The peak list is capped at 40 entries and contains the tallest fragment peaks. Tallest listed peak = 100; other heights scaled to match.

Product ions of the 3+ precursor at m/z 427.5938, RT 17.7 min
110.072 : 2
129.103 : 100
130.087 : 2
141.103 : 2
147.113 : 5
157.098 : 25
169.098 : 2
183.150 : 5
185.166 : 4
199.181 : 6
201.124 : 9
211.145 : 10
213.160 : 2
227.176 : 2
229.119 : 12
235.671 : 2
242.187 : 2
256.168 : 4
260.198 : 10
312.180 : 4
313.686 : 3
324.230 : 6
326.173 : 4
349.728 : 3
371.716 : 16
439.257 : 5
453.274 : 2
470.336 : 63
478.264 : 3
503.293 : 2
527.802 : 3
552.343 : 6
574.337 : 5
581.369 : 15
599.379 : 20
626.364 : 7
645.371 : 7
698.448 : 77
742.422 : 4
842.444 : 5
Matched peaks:
  626.364 y5
  199.181 a2
  842.444 y7
  313.686 y5 2+
  478.264 y8 2+
  527.802 y9 2+
  227.176 b2
Assignment: LLVLSEPPKER (prob. 90%)
Calculated monoisotopic mass: 1279.7500 Da | Share of listed intensity explained: 6% | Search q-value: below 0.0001 | Protein match: Dihydropteroate synthase (DEACI_0549, A0A8S0Y1S9) | Residues: 116-126 | Measured neutral mass: 1279.760 Da | Order not shown by the fragments: S5-E6, P7-R11
Another precursor seems to contribute: GVVEPILK (2+, m/z 427.77): y1 147.113, b2 157.098, b3 256.168, y2 260.198, y4 470.336, y5 599.379, y6 698.448

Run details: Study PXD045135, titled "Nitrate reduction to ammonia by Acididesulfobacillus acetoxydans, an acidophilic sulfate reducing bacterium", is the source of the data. Sample organism: Acididesulfobacillus acetoxydans. Recorded for this sample: strain: DSM 29876; material: cells; medium: anoxic basal medium with glycerol and yeast extract; time: mid-exponential phase; treatment: nitrate as electron acceptor (20 mM nitrate). Enzyme: trypsin. How were the spectra acquired? On Orbitrap Exploris 480, using HCD.